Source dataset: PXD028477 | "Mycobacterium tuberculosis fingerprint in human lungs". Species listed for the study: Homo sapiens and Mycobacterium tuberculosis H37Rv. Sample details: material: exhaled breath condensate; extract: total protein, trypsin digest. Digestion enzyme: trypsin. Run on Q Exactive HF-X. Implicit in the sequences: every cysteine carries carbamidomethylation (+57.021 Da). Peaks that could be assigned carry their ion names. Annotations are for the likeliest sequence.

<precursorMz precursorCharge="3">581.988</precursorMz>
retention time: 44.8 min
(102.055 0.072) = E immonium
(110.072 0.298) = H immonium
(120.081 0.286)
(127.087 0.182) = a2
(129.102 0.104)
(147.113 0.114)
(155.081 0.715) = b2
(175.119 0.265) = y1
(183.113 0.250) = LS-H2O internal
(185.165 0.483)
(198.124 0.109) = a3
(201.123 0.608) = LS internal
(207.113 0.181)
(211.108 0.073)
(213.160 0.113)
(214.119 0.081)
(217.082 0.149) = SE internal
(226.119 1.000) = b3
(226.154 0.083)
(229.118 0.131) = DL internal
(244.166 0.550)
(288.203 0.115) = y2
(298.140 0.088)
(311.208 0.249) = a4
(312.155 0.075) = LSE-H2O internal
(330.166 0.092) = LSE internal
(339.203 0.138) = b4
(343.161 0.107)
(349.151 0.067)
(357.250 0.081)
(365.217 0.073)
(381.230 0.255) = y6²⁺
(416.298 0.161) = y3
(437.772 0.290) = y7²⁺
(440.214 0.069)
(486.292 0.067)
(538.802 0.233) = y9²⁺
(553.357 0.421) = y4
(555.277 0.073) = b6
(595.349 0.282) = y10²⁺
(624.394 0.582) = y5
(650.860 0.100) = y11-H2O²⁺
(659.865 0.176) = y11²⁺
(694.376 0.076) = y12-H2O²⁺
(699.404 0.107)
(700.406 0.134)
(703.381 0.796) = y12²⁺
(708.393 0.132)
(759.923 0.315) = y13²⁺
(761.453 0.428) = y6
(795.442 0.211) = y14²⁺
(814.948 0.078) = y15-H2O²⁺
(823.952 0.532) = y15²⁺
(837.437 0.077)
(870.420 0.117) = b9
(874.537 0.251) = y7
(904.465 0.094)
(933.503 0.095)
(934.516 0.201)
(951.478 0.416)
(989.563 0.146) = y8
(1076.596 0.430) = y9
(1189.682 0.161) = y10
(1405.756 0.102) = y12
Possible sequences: {"PGALSELSDLHAHKLR": "near certain"}
PTMs: none | Monoisotopic mass: 1742.9428 Da | From protein: Hemoglobin subunit alpha (HBA, P01966) | Protein positions: 78-93 | Organism: Bos taurus | Peptide ends: one end was not made by the enzyme